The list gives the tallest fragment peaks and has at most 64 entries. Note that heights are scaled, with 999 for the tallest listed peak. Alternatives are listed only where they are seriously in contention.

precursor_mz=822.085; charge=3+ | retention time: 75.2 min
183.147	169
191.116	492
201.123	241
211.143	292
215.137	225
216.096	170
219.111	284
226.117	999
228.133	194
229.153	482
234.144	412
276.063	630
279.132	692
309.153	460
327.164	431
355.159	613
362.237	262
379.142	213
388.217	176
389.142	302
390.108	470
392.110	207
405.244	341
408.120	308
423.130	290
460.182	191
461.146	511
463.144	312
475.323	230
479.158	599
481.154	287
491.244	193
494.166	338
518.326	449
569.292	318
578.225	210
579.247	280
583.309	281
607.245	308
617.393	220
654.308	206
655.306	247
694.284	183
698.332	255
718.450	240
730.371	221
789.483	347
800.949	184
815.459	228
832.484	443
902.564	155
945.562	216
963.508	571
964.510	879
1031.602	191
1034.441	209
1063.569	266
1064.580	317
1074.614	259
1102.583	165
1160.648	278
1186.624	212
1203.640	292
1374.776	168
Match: AFC[+57.0215]DLSQPQTLEELNTVLK[+43.0058]SK
Certainty: probable, 90%
Modified residues: carbamidomethylation on C3 and carbamylation on K19 | Molecular formula: C106H174N28O37S | Calculated monoisotopic mass: 2463.2315 Da | Explained intensity: 34% | Bond coverage: 14 of 20 | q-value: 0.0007 | Protein: Lactoperoxidase (LPO, P22079) | Protein positions: 571-591 | Taxon: Homo sapiens | Observed mass: 2463.233 Da | Residues whose order the peaks leave open: A1-F2, Q7-L11, S20-K21
Peak assignments:
- 191.12: a2
- 219.11: b2
- 234.14: y2
- 309.15: internal PQT-18
- 327.16: internal PQT
- 379.14: b3
- 388.22: y3-17
- 405.24: y3
- 423.13: internal FC[+57.0215]D
- 494.17: b4
- 518.33: y4
- 569.29: internal PQTLE
- 607.25: b5
- 617.39: y5
- 694.28: b6
- 698.33: internal PQTLEE
- 718.45: y6
- 815.46: y7-17
- 832.48: y7
- 945.56: y8
- 1074.61: y9
- 1186.62: y10-17
- 1203.64: y10

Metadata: Species of origin: Homo sapiens. Experimental condition: material: saliva. The sample was digested using trypsin. The instrument in this experiment was Q Exactive; ions were fragmented by HCD.